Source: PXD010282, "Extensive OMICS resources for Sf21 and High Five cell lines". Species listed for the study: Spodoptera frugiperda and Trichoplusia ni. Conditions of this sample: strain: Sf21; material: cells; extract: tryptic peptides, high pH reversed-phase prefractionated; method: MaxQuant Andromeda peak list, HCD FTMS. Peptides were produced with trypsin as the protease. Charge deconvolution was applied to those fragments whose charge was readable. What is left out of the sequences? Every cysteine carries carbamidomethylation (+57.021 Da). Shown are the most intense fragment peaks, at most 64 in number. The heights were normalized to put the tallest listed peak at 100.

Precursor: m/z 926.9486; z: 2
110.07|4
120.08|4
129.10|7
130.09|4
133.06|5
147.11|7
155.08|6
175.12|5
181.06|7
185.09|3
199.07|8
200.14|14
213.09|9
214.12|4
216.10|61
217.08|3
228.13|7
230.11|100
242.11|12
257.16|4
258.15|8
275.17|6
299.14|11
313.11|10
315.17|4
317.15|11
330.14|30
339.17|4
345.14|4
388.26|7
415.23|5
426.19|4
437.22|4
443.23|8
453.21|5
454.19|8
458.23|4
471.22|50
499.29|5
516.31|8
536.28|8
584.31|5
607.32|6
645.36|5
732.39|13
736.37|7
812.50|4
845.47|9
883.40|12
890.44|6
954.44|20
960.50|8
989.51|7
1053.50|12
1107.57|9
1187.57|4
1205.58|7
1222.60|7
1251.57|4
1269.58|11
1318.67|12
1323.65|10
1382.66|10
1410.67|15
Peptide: SQNLSTDFDLSEQLQK (confident)
Mods: none
Molecular formula: C78H125N21O31
Calculated mass: 1851.8850 Da
Matched intensity: 39%
Backbone bonds with an ion: 14 of 15
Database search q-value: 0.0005
Stretches of unproven order: S1-Q2
Peak labels: y1 147.11 | y2 275.17 | y3 388.26 | y4 516.31 | y5 645.36 | y6 732.39 | y7 845.47 | y8 960.50 | y9 1107.57 | y10 1222.60 | y11 1323.65 | y12 1410.67 | b2 216.10 | b3 330.14 | b4 443.23 | y1-H2O 129.10 | y1-NH3 130.09 | y2-H2O 257.16 | y2-NH3 258.15 | y4-NH3 499.29 | b2-NH3 199.07 | b3-NH3 313.11 | a4 415.23 | int. NLS 315.17 | int. SEQ 345.14 | int. LSEQ 458.23 | imm(F) 120.08